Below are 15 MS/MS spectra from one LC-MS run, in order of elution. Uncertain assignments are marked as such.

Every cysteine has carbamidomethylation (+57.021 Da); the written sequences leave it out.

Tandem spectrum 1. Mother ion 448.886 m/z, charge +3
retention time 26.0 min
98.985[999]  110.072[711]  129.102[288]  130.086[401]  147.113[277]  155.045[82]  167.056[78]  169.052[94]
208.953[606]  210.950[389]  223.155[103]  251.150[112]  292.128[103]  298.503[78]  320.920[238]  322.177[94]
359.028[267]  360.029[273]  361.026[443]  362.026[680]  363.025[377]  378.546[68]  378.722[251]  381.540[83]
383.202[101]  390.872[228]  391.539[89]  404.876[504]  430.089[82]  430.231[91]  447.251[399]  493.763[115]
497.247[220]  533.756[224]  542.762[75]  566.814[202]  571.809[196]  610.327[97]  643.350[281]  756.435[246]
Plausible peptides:
1. NGS[Phospho]IHLGRPADK | 99%
Calculated monoisotopic mass: 1343.6347 Da
Share of listed intensity explained: 32%
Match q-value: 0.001
Observed mass: 1343.636 Da
Interpreted peaks:
110.07 H immonium
130.09 y1-NH3
447.25 y8 2+
129.10 y1-H2O
643.35 y6
147.11 y1
378.72 y7 2+
756.44 y7
566.81 y11-H3PO4 2+
322.18 y6 2+
430.23 y4
155.05 b2-NH3

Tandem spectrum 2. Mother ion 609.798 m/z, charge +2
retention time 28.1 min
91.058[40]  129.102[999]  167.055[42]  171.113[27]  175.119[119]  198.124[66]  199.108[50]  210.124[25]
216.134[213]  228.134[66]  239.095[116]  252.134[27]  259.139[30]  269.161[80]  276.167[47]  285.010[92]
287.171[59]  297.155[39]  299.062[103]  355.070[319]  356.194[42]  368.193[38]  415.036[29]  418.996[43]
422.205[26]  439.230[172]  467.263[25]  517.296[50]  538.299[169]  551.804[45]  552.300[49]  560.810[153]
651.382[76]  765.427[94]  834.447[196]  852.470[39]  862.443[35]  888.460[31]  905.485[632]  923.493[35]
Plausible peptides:
1. SKAS[Phospho]NLVYTR | 99%
Calculated monoisotopic mass: 1217.5806 Da
Share of listed intensity explained: 52%
Protein's organism: Klebsiella pneumoniae
Observed mass: 1217.581 Da
Interpreted peaks:
905.49 y8-H3PO4
216.13 b2
834.45 y7-H3PO4
439.23 y3
538.30 y4
560.81 p-H3PO4 2+
175.12 y1
765.43 y6
269.16 b3-H2O
651.38 y5
228.13 int NL
198.12 b2-H2O
287.17 b3
199.11 b2-NH3
517.30 y9-H3PO4 2+
276.17 y2
356.19 b4-H3PO4
259.14 y2-NH3
422.21 y3-NH3

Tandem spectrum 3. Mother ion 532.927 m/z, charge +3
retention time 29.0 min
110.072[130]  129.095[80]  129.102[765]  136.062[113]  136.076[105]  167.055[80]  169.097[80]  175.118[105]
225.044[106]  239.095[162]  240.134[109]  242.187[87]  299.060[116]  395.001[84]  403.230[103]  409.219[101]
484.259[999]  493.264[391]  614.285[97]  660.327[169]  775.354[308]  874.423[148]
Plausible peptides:
1. KIS[Phospho]ADKVDQEVER | 99%
Calculated monoisotopic mass: 1595.7556 Da
Share of listed intensity explained: 43%
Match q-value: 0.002
Observed mass: 1595.759 Da
Interpreted peaks:
484.26 b9-H3PO4 2+
775.35 y6
660.33 y5
874.42 y7
175.12 y1
403.23 y3
242.19 b2

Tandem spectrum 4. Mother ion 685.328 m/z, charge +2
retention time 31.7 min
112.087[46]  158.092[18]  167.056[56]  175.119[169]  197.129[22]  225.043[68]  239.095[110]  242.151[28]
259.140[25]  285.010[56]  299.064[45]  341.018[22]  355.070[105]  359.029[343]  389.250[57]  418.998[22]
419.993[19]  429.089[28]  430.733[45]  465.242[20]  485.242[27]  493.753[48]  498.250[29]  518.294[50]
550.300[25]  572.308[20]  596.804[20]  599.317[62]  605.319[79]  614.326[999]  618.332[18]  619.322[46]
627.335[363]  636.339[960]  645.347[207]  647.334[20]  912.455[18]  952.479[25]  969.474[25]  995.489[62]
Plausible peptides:
1. GALTS[Phospho]GREELTR | 95%
Calculated monoisotopic mass: 1368.6399 Da
Share of listed intensity explained: 33%
Observed mass: 1368.641 Da
Interpreted peaks:
636.34 p-H3PO4 2+
175.12 y1
389.25 y3
518.29 y4
112.09 R-NH3 immonium
430.73 y7 2+
242.15 b3
259.14 y2-NH3
572.31 y10-H3PO4 2+
465.24 y8-H3PO4 2+
647.33 y5
158.09 y1-NH3

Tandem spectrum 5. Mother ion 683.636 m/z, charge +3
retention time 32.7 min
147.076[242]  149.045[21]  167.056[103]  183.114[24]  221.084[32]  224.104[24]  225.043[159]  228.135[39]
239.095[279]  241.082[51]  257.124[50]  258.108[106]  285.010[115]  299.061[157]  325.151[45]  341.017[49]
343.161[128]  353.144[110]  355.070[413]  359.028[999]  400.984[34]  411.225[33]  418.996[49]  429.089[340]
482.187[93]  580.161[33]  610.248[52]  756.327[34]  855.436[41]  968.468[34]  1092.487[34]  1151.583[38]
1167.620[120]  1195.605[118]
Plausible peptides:
1. LNDLENRPAATPGS[Phospho]EEQQ | 80%
2. LNDLENRPAAT[Phospho]PGSEEQQ | 10%
Too few site-determining ions to place the modification firmly.
Observed mass: 2047.886 Da
Interpreted peaks (first sequence):
147.08 y1
343.16 b3
1167.62 a11
1195.61 b11
258.11 y2-NH3
257.12 y2-H2O
325.15 b3-H2O
855.44 b7
228.14 b2

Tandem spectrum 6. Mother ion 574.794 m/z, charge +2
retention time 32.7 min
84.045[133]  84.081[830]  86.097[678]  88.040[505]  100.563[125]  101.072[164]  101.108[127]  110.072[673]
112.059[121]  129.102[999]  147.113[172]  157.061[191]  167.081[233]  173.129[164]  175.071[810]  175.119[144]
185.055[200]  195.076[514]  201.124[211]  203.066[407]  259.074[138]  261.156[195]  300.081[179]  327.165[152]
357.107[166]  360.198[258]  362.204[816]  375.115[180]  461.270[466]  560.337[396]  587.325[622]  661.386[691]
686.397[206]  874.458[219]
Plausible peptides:
1. DSDGLTVVTNK | 99%
Calculated monoisotopic mass: 1147.5721 Da
Share of listed intensity explained: 68%
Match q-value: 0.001
Observed mass: 1147.573 Da
Interpreted peaks:
129.10 y1-H2O
84.08 K-NH3 immonium
362.20 y3
175.07 a2
661.39 y6
86.10 L/I immonium
88.04 a1
461.27 y4
203.07 b2
560.34 y5
201.12 int TV
185.06 b2-H2O
261.16 y2
375.12 b4
300.08 b3-H2O
147.11 y1
357.11 b4-H2O
173.13 int TV-CO
101.11 K immonium

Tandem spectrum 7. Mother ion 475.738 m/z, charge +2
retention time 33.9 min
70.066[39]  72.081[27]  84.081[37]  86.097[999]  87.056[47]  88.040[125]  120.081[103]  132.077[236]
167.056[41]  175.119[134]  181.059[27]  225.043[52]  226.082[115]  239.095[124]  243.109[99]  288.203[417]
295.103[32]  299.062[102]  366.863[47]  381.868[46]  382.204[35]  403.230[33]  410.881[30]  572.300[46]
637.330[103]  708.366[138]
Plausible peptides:
1. NQASFDLR | 99%
Calculated monoisotopic mass: 949.4617 Da
Share of listed intensity explained: 72%
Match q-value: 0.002
Observed mass: 949.461 Da
Interpreted peaks:
86.10 L/I immonium
288.20 y2
708.37 y6
175.12 y1
88.04 D immonium
226.08 b2-NH3
120.08 F immonium
637.33 y5
243.11 b2
87.06 a1
403.23 y3

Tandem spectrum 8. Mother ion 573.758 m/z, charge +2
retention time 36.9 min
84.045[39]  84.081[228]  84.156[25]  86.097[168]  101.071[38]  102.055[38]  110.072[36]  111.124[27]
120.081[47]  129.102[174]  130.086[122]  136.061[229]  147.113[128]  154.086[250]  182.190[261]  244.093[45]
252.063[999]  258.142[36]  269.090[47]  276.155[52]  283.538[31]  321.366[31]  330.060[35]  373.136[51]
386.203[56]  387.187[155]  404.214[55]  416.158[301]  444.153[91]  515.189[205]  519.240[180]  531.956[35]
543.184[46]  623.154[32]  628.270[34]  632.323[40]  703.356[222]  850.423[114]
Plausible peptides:
1. Y[Phospho]LSLAENEK | 50%
2. YLS[Phospho]LAENEK | 40%
3. Y[Phospho]LSALENEK | 5%
Protein's organism: Klebsiella pneumoniae
Observed mass: 1145.501 Da
Interpreted peaks (first sequence):
416.16 a3
84.08 K-NH3 immonium
703.36 y6
519.24 y4
129.10 y1-H2O
86.10 L/I immonium
387.19 y7-NH3 2+
147.11 y1
130.09 y1-NH3
444.15 b3
276.16 y2
373.14 int ENE
84.05 E-H2O immonium
102.06 E immonium
258.14 y2-H2O
628.27 b5

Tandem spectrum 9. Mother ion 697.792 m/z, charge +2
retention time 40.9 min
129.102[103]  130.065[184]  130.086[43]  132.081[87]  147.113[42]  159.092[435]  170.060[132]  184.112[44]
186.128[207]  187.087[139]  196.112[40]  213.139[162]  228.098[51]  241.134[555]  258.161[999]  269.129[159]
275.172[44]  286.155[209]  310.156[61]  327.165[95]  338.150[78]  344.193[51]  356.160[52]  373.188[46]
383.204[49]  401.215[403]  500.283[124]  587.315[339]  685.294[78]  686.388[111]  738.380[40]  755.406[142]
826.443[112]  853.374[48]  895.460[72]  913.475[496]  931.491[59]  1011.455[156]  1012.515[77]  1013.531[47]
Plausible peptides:
1. WVSAS[Phospho]VSVGS[Phospho]QK | 95%
Calculated monoisotopic mass: 1393.5680 Da
Share of listed intensity explained: 50%
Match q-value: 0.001
Observed mass: 1393.569 Da
Interpreted peaks:
258.16 a2
159.09 W immonium
401.22 y4-H3PO4
587.32 y6-H3PO4
286.16 b2
1011.46 y10-H3PO4
500.28 y5-H3PO4
686.39 y7-H3PO4
129.10 y1-H2O
685.29 y6
344.19 y3-H3PO4
373.19 b3
275.17 y2
130.09 y1-NH3
147.11 y1

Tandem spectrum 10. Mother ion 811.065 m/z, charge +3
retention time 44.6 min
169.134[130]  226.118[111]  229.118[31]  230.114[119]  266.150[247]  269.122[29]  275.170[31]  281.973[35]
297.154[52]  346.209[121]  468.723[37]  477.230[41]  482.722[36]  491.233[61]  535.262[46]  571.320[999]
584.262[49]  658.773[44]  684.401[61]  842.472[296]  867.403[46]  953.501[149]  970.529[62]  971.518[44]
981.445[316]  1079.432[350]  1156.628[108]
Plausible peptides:
1. S[Phospho]QTVHFQGNPVSVQGTIPQAGAK | 60%
2. SQT[Phospho]VHFQGNPVSVQGTIPQAGAK | 25%
Too few site-determining ions to place the modification firmly.
Observed mass: 2430.173 Da
Interpreted peaks (first sequence):
571.32 y6
1079.43 b9
981.45 b9-H3PO4
842.47 y9
953.50 y10-NH3
346.21 y4
230.11 int QT
226.12 int PQ
1156.63 y12
970.53 y10
491.23 b9-H3PO4 2+
684.40 y7
297.15 int PQA
535.26 b5-H3PO4
867.40 b8-H3PO4
275.17 y3
269.12 int GNP

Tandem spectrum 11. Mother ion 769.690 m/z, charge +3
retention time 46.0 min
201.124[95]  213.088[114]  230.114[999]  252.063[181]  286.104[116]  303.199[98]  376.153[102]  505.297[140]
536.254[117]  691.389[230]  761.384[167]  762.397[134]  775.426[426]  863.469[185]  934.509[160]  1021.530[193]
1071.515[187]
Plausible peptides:
1. TGKPDYVTDS[Phospho]AASATAWTTGVK | 65%
2. TGKPDYVT[Phospho]DSAASATAWTTGVK | 20%
Too few site-determining ions to place the modification firmly.
Observed mass: 2306.048 Da
Interpreted peaks (first sequence):
230.11 int AAS
691.39 y6
1021.53 y10
863.47 y8
761.38 b7
934.51 y9
505.30 y5
376.15 int PDY
303.20 y3

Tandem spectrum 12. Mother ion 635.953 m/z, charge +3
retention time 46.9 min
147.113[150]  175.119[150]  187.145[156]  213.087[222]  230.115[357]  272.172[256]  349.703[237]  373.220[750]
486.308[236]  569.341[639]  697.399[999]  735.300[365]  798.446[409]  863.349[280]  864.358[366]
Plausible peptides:
1. KDGGDFDQFTGAT[Phospho]ITPR | 98%
Calculated monoisotopic mass: 1904.8306 Da
Share of listed intensity explained: 80%
Observed mass: 1904.837 Da
Interpreted peaks:
697.40 y7-H3PO4
373.22 y3
569.34 y5-H3PO4
798.45 y8-H3PO4
735.30 b7
230.12 int TGA
863.35 b8
272.17 y2
486.31 y4
175.12 y1

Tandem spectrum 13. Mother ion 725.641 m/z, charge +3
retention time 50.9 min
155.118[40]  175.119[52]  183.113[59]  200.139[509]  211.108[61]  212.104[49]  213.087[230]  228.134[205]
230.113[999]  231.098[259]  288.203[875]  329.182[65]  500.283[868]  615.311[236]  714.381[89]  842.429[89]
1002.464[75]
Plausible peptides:
1. NLS[Phospho]SFAAEGSECQVDPDLR | 30%
2. NLSSFAAEGS[Phospho]ECQVDPDLR | 30%
3. NLSS[Phospho]FAAEGSECQVDPDLR | 25%
Too few site-determining ions to place the modification firmly.
Observed mass: 2173.901 Da
Interpreted peaks (first sequence):
288.20 y2
500.28 y4
200.14 a2
615.31 y5
213.09 int DP
228.13 b2
842.43 y7
714.38 y6
1002.46 y8
211.11 b2-NH3
175.12 y1

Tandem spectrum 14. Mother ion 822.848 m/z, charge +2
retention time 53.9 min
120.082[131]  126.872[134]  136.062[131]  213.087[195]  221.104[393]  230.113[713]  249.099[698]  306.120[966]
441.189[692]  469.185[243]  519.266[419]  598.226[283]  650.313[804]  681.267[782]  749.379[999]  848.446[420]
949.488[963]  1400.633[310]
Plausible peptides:
1. [Gln->pyro-Glu]-QHGYETVVMGAS[Phospho]FR | 99%
Calculated monoisotopic mass: 1643.6803 Da
Share of listed intensity explained: 84%
Observed mass: 1643.681 Da
Interpreted peaks:
749.38 y7-H3PO4
306.12 b3
949.49 y9-H3PO4
650.31 y6-H3PO4
681.27 b6-H2O
249.10 b2
441.19 a4
848.45 y8-H3PO4
519.27 y5-H3PO4
221.10 a2
598.23 b5
469.19 b4
120.08 F immonium

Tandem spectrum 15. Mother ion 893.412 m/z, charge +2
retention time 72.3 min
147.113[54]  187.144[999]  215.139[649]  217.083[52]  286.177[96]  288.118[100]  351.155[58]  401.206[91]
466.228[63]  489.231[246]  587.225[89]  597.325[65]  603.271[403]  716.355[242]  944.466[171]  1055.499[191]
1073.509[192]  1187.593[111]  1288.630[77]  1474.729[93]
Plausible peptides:
1. TLADTLEEVLNS[Phospho]SADK | 50%
2. TLADTLEEVLNSS[Phospho]ADK | 50%
Too few site-determining ions to place the modification firmly.
Observed mass: 1784.809 Da
Interpreted peaks (first sequence):
187.14 a2
215.14 b2
603.27 y6-H3PO4
489.23 y5-H3PO4
716.36 y7-H3PO4
1073.51 y10-H3PO4
944.47 y9-H3PO4
288.12 int ADT
286.18 b3
401.21 b4
597.33 b6-H2O
147.11 y1
217.08 int DT

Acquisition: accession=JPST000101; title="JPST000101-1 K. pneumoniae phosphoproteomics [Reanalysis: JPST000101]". The sample was taken from Klebsiella pneumoniae. Bacterial proteins digested, phosphopeptides enriched, analysed by LC-MS/MS on a TripleTOF 5600. Protease: trypsin. Data acquired on TripleTOF 5600.